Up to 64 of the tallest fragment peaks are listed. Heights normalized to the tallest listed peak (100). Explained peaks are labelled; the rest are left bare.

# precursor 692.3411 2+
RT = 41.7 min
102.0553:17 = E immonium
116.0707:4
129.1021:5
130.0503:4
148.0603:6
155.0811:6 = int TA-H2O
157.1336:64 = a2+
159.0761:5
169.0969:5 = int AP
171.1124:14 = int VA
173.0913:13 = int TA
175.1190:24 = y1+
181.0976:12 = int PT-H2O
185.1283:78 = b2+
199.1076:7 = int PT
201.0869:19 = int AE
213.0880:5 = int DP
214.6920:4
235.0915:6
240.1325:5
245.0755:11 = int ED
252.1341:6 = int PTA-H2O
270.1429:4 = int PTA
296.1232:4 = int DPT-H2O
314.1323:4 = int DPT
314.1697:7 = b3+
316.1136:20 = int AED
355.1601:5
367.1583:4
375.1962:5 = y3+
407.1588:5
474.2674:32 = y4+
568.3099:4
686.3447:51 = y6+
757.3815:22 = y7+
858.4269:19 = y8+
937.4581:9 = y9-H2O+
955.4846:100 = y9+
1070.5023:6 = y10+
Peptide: IAEDPTAPDVAER
Chance of being right: 99%
PTMs: none; Chemical formula: C58H94N16O23; Calculated mass: 1382.6678 Da; Explained intensity: 91%; Bonds covered: 9 of 12; Precursor neutral mass: 1382.668 Da

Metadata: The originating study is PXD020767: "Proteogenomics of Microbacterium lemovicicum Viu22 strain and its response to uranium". Origin (species): Microbacterium sp. LEw-1055. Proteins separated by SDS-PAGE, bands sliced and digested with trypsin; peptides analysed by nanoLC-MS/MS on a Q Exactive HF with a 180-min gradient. Experimental condition: strain: Viu22. The protein sample was treated with trypsin for digestion. The mass spectrometer used for acquisition was Q Exactive HF.